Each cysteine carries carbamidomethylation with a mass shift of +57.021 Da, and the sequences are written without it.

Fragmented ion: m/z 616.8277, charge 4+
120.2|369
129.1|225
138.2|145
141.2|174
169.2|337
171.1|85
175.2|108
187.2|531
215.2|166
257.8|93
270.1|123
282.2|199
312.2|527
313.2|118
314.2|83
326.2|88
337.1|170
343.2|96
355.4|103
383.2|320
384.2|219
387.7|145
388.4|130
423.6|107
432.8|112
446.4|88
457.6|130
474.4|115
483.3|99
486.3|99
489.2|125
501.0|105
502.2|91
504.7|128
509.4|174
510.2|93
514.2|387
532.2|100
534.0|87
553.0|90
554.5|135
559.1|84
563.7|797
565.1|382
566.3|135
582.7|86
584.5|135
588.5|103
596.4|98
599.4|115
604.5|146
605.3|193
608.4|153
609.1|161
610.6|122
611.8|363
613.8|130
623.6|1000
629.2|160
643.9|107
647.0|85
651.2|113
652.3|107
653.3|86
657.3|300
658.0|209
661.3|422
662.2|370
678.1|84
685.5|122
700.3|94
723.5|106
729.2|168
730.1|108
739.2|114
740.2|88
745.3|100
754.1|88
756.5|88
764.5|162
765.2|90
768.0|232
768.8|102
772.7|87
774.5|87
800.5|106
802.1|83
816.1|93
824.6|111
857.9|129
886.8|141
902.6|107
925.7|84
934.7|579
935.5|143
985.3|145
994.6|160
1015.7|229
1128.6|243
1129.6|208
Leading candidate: DVPALTPGDAASLKPGTVLFSDHR (firm, 99%)
Mods: none
Error: +2.4 ppm
Matched intensity: 32%
Bonds covered: 11 of 23
Residues whose order the peaks leave open: D1-V2, P3-A4, P7-A11, L13-K14, P15-V18, S21-H23
Peak annotations: 175.2 y1, 514.2 y4, 661.3 y5, 774.5 y6, 1128.6 y10, 685.5 y12^2, 729.2 y13^2, 934.7 y18^2, 623.6 y18^3, 657.3 y19^3, 215.2 b2, 383.2 b4, 902.6 b19^2, 187.2 a2, 312.2 y2 or b3, 120.2 Imm-F, 1129.6 y10 iso1

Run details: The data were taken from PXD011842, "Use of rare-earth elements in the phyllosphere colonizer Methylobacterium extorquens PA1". Organism of origin: Methylorubrum extorquens PA1. Sample conditions: strain: PA1; material: bacterial cells; setting: in planta (Arabidopsis thaliana phyllosphere). Digested with trypsin. MS/MS on Orbitrap Fusion, fragmentation by HCD. Fragments were measured at unit resolution, so match them within 0.5 m/z.